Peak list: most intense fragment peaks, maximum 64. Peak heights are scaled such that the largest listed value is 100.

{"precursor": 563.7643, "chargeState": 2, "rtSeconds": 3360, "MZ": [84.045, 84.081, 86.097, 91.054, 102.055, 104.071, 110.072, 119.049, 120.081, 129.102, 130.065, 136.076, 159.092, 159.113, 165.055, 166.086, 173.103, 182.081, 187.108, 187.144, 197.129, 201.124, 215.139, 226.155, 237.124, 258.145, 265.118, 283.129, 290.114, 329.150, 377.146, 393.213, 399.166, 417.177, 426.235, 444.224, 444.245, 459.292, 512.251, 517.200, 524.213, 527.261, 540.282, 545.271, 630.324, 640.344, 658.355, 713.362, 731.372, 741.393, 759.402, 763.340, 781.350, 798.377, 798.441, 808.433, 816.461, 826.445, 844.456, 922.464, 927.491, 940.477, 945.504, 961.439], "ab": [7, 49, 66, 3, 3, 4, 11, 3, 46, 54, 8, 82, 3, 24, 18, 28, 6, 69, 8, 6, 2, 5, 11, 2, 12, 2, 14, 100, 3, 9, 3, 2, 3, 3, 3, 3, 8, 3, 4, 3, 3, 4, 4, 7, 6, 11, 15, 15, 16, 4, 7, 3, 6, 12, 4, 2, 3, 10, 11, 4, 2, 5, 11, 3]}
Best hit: KTYFSGNYF [almost certain, 99%]
Chemical formula: C55H71N11O15
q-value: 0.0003
Precursor neutral mass: 1125.514 Da
Labelled peaks:
166.086	y1
329.150	y2
393.213	b3
540.282	b4
798.377	b7
961.439	b8
781.350	b7-NH3
84.081	imm. K-NH3
120.081	imm. F
136.076	imm. Y
Probably mixed in: SVKEWTITY/2 at m/z 563.79, with y1 182.081, b2 187.108, y2 283.129, b4 444.245, b5 630.324, b6 731.372, b7 844.456, y7 940.477, b8 945.504

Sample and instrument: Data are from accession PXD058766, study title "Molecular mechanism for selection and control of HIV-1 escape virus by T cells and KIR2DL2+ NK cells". The study's record names Homo sapiens and Human immunodeficiency virus 1. Recorded for this sample: strain: CD4.221-C*12:02; material: B lymphoblastoid cells; treatment: HIV-1 NL4-3 PolV472A infection; genotype: virus Pol V472A mutant; time: 3 days post infection; extract: HLA class I peptides (W6/32 immunoprecipitation); fraction: even fraction pool. No digest: the peptides were measured without adding a protease. Note that the instrument was Q Exactive HF.